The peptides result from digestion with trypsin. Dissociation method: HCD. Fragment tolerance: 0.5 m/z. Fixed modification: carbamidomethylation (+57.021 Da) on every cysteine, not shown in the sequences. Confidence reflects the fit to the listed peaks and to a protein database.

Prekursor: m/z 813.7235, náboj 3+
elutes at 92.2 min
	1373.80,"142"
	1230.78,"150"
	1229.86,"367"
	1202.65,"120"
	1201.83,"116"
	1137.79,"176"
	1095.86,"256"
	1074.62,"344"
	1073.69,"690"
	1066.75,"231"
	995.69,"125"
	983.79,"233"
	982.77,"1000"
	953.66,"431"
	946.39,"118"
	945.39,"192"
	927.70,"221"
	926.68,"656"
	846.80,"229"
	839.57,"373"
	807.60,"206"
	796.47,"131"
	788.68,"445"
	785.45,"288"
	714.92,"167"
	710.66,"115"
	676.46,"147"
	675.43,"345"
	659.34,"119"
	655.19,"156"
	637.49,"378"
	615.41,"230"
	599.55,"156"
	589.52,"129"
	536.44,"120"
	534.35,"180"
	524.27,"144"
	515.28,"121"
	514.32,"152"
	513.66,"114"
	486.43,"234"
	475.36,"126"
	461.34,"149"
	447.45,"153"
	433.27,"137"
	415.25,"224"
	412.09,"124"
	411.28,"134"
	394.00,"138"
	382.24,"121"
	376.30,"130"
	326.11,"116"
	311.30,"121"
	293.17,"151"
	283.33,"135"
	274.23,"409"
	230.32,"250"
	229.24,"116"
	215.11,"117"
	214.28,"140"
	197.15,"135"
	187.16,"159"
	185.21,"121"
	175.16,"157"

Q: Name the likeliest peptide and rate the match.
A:
1. LGPASQACPALATQFSSDTFDVR, 99%

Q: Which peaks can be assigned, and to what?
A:
mz,ion
175.16,y1
274.23,y2
536.44,y4
637.49,y5
785.45,b8
839.57,y7
926.68,y8
927.70,y8 isotope
953.66,b10
1066.75,b11
1073.69,y9
1074.62,y9 isotope
1137.79,b12
1201.83,y10
1373.80,y12

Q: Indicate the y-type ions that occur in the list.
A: y1, y2, y4, y5, y7, y8, y9, y10 and y12.

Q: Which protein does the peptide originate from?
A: Uncharacterized protein (DR_B0089, Q9RZN4), residues 73 to 95.

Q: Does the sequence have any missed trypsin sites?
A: None present.

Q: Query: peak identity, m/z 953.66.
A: At m/z 953.66: b10, corresponding to the first 10 residues (LGPASQACPA), charge 1+.